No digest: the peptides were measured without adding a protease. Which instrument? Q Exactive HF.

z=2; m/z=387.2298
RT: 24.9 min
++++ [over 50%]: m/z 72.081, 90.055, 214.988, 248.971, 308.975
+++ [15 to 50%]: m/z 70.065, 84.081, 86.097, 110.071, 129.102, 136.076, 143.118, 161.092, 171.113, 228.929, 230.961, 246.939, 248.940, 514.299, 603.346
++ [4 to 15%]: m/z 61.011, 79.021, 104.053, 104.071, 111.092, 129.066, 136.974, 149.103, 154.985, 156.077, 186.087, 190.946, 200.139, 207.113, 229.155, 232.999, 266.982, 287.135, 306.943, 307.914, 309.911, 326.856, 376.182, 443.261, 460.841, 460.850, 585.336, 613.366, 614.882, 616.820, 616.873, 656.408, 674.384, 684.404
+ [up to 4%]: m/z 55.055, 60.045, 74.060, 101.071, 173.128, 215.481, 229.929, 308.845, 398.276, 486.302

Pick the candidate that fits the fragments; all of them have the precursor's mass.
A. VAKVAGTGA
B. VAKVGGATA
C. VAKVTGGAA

Answer: C (VAKVTGGAA). Matched b and y ions by option: 7 for A, 7 for B and 9 for C.

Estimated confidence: 99%
Ions assigned:
  72.081 imm. V
  74.060 imm. T
  84.081 imm. K-NH3
  90.055 y1
  143.118 a2
  161.092 y2
  171.113 b2
  186.087 int(GGA)
  287.135 int(TGGA)
  376.182 y5
  398.276 b4
  585.336 y7-H2O
  603.346 y7
  613.366 b7
  656.408 a8
  674.384 y8
  684.404 b8